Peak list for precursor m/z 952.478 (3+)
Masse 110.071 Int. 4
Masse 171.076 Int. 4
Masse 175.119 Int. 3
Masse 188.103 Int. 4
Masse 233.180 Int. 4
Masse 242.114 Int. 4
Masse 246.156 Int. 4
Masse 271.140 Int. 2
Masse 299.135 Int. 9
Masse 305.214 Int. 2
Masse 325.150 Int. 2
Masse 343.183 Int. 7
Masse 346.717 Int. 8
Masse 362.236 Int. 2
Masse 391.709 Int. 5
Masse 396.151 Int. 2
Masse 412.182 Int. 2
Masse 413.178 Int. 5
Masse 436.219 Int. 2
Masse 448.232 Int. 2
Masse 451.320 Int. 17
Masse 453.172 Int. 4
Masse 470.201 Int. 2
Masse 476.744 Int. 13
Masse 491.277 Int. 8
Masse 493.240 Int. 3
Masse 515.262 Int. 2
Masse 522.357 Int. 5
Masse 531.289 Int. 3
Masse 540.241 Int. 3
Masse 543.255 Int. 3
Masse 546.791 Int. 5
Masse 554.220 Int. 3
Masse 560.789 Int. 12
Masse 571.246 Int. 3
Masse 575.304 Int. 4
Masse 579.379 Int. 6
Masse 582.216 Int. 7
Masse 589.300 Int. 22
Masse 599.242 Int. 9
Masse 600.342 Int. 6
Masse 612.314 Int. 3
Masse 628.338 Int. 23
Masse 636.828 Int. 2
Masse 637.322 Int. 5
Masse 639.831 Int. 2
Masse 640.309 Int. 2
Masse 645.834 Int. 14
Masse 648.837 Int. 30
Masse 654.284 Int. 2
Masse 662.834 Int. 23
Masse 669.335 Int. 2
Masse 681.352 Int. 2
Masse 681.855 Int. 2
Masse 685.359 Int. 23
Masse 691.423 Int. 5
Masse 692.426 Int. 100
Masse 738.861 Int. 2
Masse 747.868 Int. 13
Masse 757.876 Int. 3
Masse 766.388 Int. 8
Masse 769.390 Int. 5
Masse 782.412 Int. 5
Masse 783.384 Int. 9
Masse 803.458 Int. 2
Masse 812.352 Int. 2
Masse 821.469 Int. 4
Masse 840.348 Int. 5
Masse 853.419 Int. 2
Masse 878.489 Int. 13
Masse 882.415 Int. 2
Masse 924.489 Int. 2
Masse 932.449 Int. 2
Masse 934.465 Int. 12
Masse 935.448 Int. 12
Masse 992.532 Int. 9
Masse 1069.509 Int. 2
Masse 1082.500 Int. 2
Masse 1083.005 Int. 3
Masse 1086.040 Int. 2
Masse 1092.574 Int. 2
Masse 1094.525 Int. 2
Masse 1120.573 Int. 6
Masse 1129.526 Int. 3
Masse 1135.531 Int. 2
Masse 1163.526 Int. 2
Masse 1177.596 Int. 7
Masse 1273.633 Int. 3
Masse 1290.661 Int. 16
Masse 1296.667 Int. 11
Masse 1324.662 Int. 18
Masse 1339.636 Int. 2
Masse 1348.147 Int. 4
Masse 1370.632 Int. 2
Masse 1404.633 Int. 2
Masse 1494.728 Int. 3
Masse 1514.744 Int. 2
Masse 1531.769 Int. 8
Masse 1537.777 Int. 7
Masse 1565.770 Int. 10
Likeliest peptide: (+304.21)-GEHGPP(+15.99)GPAGFP(+15.99)GAP(+15.99)GQNGEP(+15.99)GAK(+304.21) (75%)
Explained peaks: 451.320 -> y1, 522.357 -> y2, 579.379 -> y3, 692.426 -> y4, 346.717 -> y4++, 821.469 -> y5, 878.489 -> y6, 992.532 -> y7, 1290.661 -> y10, 645.834 -> y10++, 681.352 -> y11++, 1531.769 -> y13, 766.388 -> y13++, 1086.040 -> y20++, 362.236 -> b1, 491.277 -> b2, 628.338 -> b3, 685.359 -> b4, 343.183 -> b4++, 782.412 -> b5, 391.709 -> b5++, 448.232 -> b6++, 476.744 -> b7++, 1120.573 -> b9, 560.789 -> b9++, 1177.596 -> b10, 589.300 -> b10++, 1324.662 -> b11, 662.834 -> b11++, 1494.728 -> b13, 747.868 -> b13++, 1565.770 -> b14, 783.384 -> b14++, 932.449 -> b17++, 1082.500 -> b20++, 803.458 -> y5-H2O, 1273.633 -> y10-NH3, 636.828 -> y10-H2O++, 637.322 -> y10-NH3++, 1514.744 -> y13-NH3, 757.876 -> y13-NH3++, 934.465 -> b7-H2O, 738.861 -> b13-H2O++, 600.342 -> a3, 1092.574 -> a9, 1296.667 -> a11, 1537.777 -> a14, 171.076 -> internal P(+15.99)G, 242.114 -> internal P(+15.99)GA, 299.135 -> internal P(+15.99)GQ, 325.150 -> internal GPP(+15.99)G, 412.182 -> internal P(+15.99)GAP(+15.99)G, 413.178 -> internal P(+15.99)GQN, 436.219 -> internal PP(+15.99)GPA, 470.201 -> internal P(+15.99)GQNG, 493.240 -> internal PP(+15.99)GPAG, 540.241 -> internal P(+15.99)GAP(+15.99)GQ, 543.255 -> internal P(+15.99)GPAGF, 599.242 -> internal P(+15.99)GQNGE, 110.071 -> immonium H, 305.214 -> intact tag, 681.855 -> y11++ iso1, 1083.005 -> b20++ iso1

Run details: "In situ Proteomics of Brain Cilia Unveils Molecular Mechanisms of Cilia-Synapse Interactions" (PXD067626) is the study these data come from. Derived from Mus musculus. Sample conditions: extract: streptavidin-enriched biotinylated proteins; fraction: fraction 5. The digestion used trypsin. Fragmentation mode: HCD.